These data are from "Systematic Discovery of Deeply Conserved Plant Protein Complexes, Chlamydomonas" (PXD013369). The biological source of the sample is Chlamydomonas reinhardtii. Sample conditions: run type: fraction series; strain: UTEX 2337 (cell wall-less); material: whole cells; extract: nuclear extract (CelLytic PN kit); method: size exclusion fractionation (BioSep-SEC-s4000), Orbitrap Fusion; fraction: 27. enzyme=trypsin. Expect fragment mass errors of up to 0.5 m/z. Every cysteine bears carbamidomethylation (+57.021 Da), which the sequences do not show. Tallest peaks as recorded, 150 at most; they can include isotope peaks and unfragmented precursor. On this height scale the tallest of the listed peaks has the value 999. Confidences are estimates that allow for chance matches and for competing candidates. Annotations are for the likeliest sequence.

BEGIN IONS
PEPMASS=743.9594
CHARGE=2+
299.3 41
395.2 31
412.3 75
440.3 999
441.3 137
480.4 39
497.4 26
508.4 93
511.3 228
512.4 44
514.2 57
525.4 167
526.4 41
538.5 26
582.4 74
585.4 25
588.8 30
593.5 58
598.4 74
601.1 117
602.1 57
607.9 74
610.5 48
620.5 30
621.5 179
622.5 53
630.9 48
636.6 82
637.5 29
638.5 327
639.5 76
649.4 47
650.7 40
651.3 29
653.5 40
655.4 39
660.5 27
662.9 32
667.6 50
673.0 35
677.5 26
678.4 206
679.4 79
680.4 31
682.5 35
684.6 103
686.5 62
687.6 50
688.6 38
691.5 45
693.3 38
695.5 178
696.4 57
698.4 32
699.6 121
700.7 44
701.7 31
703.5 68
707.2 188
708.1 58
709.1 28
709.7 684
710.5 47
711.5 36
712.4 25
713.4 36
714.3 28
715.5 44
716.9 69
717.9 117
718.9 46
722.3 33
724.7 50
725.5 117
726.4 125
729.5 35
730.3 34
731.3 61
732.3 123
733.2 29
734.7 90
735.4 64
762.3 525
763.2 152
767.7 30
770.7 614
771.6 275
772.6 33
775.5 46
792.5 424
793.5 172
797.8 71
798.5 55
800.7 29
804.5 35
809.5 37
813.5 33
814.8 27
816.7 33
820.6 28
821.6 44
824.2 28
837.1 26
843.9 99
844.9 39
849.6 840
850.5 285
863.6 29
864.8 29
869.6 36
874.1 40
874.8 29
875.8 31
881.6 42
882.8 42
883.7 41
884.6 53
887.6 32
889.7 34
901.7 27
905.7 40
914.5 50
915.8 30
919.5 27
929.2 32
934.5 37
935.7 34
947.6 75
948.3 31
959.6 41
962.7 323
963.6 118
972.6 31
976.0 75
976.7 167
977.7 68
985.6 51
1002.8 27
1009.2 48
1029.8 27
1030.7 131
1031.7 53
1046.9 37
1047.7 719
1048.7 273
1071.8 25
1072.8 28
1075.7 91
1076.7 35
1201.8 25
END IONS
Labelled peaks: [(440.3, "y4"), (849.6, "y9"), (1047.7, "b11"), (792.5, "y8"), (638.5, "b6"), (962.7, "y10"), (850.5, "y9 13C"), (1048.7, "b11 13C"), (511.3, "y5"), (678.4, "y7-NH3 or b7-NH3"), (621.5, "b6-NH3"), (695.5, "y7 or b7"), (793.5, "y8 13C"), (525.4, "b5"), (976.7, "b10"), (441.3, "y4 13C"), (1030.7, "b11-NH3"), (963.6, "y10 13C"), (508.4, "b5-NH3"), (1075.7, "y11"), (639.5, "b6 13C"), (412.3, "b4"), (582.4, "y6"), (977.7, "b10 13C"), (622.5, "b6-NH3 13C"), (1031.7, "b11-NH3 13C"), (610.5, "a6"), (512.4, "y5 13C"), (526.4, "b5 13C"), (959.6, "b10-NH3"), (905.7, "b9"), (1076.7, "y11 13C"), (887.6, "b9-H2O"), (620.5, "b6-H2O"), (497.4, "a5")]
Matches: {"LLNALLGPLAAPPAR": "high, 99%"}
Backbone bonds with an ion: 7 of 14; Measured neutral mass: 1485.904 Da